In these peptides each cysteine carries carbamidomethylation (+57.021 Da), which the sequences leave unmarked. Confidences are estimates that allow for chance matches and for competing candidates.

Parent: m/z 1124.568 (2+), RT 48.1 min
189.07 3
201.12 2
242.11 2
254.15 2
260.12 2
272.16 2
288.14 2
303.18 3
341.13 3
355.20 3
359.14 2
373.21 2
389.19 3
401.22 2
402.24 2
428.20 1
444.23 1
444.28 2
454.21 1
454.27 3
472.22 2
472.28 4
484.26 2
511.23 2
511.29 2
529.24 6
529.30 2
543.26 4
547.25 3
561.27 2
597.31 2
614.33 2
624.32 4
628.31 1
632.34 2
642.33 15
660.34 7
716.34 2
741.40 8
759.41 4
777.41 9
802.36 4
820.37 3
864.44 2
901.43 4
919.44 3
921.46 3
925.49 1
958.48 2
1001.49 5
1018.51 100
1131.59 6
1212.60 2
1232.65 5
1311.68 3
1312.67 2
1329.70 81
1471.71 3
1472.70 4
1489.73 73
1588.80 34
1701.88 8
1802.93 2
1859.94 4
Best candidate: GMVTGTLVCPTIPGSPFMVQR, high
PTMs: only the fixed ones | Calculated monoisotopic mass: 2247.1214 Da | Matched intensity: 90% | Cleavages seen: 16 of 20 | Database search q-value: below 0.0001 | Protein match: Cholesterol oxidase (CTHT_0027980, G0S7F7) | Protein's organism: Chaetomium thermophilum | Observed mass: 2247.121 Da | Order not fixed by the main ion series: G1-M2, P16-M18, Q20-R21
Matched peaks:
189.07  b2
201.12  int(VT)
242.11  int(PGS)
254.15  int(GTL-H2O)
260.12  int(TGT)
272.16  int(GTL)
288.14  b3
303.18  y2
341.13  int(CPT-H2O)
355.20  int(IPGS)
359.14  int(CPT)
373.21  int(TGTL)
389.19  b4
402.24  y3
428.20  b5-H2O
472.22  int(CPTI)
529.24  b6-H2O
547.25  b6
632.34  a7
642.33  b7-H2O
660.34  b7
741.40  b8-H2O
759.41  b8
777.41  y6
864.44  y7
901.43  b9-H2O
919.44  b9
921.46  y8
1001.49  y9-NH3
1018.51  y9
1131.59  y10
1212.60  b12-H2O
1232.65  y11
1311.68  y12-H2O
1312.67  y12-NH3
1329.70  y12
1472.70  y13-NH3
1489.73  y13
1588.80  y14
1701.88  y15
1802.93  y16
1859.94  y17

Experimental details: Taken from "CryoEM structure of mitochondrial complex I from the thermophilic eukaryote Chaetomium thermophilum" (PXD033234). Sample origin: Thermochaetoides thermophila. Conditions of this sample: material: purified mitochondrial complex I. For digestion, trypsin was used. Setup: Orbitrap Fusion Lumos, HCD.